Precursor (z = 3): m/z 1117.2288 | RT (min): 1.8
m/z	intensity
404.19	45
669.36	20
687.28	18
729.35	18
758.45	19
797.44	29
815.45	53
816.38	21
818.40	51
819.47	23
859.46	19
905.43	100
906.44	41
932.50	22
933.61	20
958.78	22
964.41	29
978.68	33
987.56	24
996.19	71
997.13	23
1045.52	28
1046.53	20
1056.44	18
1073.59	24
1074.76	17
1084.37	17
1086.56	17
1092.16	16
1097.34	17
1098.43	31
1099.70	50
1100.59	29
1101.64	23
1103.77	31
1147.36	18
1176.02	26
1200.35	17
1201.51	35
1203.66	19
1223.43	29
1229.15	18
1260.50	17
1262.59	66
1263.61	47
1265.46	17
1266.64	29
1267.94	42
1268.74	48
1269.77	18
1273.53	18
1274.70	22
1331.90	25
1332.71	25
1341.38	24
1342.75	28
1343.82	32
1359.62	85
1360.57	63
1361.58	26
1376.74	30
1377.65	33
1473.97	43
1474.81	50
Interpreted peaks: 404.19 -> y3 | 669.36 -> b8-H2O | 687.28 -> b8 | 797.44 -> b9-H2O | 815.45 -> b9 | 816.38 -> b9 13C | 818.40 -> y7 | 819.47 -> y7 13C | 905.43 -> y8 | 906.44 -> y8 13C | 978.68 -> b20-H2O 2+ | 996.19 -> y18 2+ | 1045.52 -> y19 2+ | 1203.66 -> b12 | 1223.43 -> b24 2+ | 1260.50 -> b13 | 1262.59 -> y11 | 1263.61 -> y11 13C | 1266.64 -> b25 2+ | 1267.94 -> y23 2+ | 1359.62 -> b14 | 1360.57 -> b14 13C | 1376.74 -> y12 | 1473.97 -> b29 2+
First choice: GTGTEAGIQPQYGVPFGVTLNPFLSPFGLPC[+57.0215]K [highly likely, 90%]
Modified residues: carbamidomethylation on C31; Elemental formula: C155H233N37O44S; Calculated monoisotopic mass: 3348.6853 Da; Precursor error: -6.2 ppm; Matched intensity: 50%; Residues the ladder does not order: G1-I8, P10-Y12, P15-L20, P22-L24, P26-L29, P30-K32

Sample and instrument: enzyme=trypsin. Data were collected on LTQ Orbitrap Velos. Fragment masses are of low resolution, good to about 0.5 m/z.